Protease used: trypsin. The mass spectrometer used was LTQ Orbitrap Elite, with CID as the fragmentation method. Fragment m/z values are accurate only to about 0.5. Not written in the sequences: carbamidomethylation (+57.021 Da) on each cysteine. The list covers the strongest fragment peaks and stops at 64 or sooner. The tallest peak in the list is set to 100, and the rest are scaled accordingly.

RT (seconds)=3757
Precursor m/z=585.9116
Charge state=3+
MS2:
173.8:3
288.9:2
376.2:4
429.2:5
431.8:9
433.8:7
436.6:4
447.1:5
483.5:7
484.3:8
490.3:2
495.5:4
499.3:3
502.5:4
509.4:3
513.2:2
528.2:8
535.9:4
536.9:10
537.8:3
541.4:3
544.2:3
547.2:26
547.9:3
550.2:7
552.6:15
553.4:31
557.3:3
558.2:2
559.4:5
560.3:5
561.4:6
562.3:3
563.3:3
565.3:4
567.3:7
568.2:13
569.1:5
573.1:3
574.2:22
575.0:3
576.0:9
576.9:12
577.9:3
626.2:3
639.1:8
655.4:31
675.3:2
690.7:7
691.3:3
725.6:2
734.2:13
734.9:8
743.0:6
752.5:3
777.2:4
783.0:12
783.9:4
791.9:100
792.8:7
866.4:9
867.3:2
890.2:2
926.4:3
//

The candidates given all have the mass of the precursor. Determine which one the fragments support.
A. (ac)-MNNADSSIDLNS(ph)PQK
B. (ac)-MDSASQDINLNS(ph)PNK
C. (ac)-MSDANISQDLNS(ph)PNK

Candidate B: (ac)-MDSASQDINLNS(ph)PNK.

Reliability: 99%
Peak annotations: 791.9 = y14++, 553.4 = parent-H3PO4+++, 655.4 = y11++, 734.2 = y13++ or y6-H2O+, 783.0 = y14-H2O++, 866.4 = y7+, 639.1 = y5+, 433.8 = y7++, 447.1 = b4+, 376.2 = b3+, 777.2 = b7+, 547.9 = y9++, 541.4 = y5-H3PO4+, 867.3 = y7+ 13C, 490.3 = y8++, 890.2 = b8+